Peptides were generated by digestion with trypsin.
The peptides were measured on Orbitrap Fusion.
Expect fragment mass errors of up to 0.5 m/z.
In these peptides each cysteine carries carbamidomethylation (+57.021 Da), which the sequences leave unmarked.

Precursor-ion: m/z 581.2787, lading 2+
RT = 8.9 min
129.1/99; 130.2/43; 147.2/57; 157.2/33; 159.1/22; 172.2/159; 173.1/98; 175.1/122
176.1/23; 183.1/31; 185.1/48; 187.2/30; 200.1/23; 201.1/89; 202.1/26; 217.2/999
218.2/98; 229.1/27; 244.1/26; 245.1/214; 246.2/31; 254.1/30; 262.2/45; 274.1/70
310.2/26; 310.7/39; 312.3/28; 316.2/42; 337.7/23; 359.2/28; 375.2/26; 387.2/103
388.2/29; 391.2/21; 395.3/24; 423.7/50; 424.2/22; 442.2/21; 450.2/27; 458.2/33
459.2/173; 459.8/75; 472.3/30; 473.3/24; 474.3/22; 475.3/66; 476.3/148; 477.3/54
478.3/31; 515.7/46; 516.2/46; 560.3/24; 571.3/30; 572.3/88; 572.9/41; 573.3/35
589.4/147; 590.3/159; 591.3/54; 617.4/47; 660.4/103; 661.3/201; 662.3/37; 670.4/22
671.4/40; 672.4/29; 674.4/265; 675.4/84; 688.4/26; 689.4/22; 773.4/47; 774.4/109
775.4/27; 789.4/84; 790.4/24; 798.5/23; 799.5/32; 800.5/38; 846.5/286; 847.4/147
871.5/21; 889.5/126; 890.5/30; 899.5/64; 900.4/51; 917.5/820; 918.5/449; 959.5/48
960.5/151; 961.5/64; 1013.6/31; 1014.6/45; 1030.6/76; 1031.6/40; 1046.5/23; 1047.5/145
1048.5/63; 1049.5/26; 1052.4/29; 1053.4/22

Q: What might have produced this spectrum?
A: MIAGDGGTFHR (almost certain, 99%)

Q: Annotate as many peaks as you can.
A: 217.2 (a2) | 917.5 (y9) | 918.5 (y9+i) | 846.5 (y8) | 674.4 (y6) | 245.1 (b2) | 459.2 (y3) | 847.4 (y8+i) | 175.1 (y1) | 572.3 (p-18^2) | 675.4 (y6+i) | 789.4 (y7) | 1030.6 (y10) | 899.5 (y9-18) | 617.4 (y5) | 316.2 (b3) | 1031.6 (y10+i) | 157.2 (y1-18) | 312.3 (y2) | 560.3 (y4) | 790.4 (y7+i)

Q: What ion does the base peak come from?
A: That peak, m/z 217.2, is a2: the first 2 residues (MI), charge 1+, minus CO.

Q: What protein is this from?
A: DNA-directed RNA polymerase subunit Rpo7 (rpo7, A9A1F2), residues 59 to 69.

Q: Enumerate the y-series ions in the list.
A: y1, y2, y3, y4, y5, y6, y7, y8, y9 and y10.

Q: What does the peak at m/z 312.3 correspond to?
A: The peak at m/z 312.3 comes from y2, that is, the last 2 residues (HR), charge 1+.